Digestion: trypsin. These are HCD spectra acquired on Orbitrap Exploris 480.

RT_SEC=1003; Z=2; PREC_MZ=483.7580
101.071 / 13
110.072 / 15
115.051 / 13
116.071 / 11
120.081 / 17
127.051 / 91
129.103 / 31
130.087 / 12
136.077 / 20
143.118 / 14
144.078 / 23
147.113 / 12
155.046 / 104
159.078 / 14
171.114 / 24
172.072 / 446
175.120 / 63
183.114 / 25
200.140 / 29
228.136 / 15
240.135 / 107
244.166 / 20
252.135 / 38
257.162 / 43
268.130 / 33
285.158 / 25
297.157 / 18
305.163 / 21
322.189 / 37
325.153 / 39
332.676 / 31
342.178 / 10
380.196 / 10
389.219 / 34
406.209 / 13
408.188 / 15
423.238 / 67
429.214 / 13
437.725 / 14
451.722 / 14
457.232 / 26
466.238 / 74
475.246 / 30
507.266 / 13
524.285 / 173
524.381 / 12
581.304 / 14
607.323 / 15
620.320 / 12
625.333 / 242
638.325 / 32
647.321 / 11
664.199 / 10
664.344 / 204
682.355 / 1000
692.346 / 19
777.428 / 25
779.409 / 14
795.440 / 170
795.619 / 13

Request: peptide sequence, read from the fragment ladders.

The 2+ precursor at m/z 483.7580 corresponds to a neutral mass of 965.501 Da.

Reading from the C-terminal end, the y series starts at water plus a proton (19.018):
y1 175.120: +156.102 = R
y2 322.189: +147.069 = F
y3 423.238: +101.049 = T
y4 524.285: +101.047 = T
y5 625.333: +101.048 = T
y6 682.355: +57.022 = G
y7 795.440: +113.085 = L/I
What is left from the last y ion to MH+: 171.07 = possibly G + N (order not shown)

Start at 1.007 (a proton) and follow the b series from the N-terminus:
b2 172.072: +171.065 = possibly G + N (order not shown)
b3 285.158: +113.086 = L/I
b4 342.178: +57.020 = G

Reading, N- to C-terminus: [171.065]LGTTTFR (unresolved stretches are given as masses). Leu and Ile weigh the same, so both are written L.

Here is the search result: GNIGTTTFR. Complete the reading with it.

171.065 = GN (calculated 171.064)
The whole peptide comes to 965.493 Da, against 965.501 measured.

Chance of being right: 99%
Annotation: 120.081 = F immonium; 143.118 = int. IG-CO; 144.078 = a2; 155.046 = b2-NH3; 159.078 = int. GT; 171.114 = int. IG; 172.072 = b2; 175.120 = y1; 200.140 = int. NI-CO; 228.136 = int. NI; 257.162 = a3; 268.130 = b3-NH3; 285.158 = b3; 305.163 = y2-NH3; 322.189 = y2; 325.153 = b4-NH3; 332.676 = y6-H2O++; 342.178 = b4; 389.219 = y7-H2O++; 406.209 = y3-NH3; 423.238 = y3; 475.246 = precursor-NH3++; 524.285 = y4; 607.323 = y5-H2O; 625.333 = y5; 664.344 = y6-H2O; 682.355 = y6; 777.428 = y7-H2O; 795.440 = y7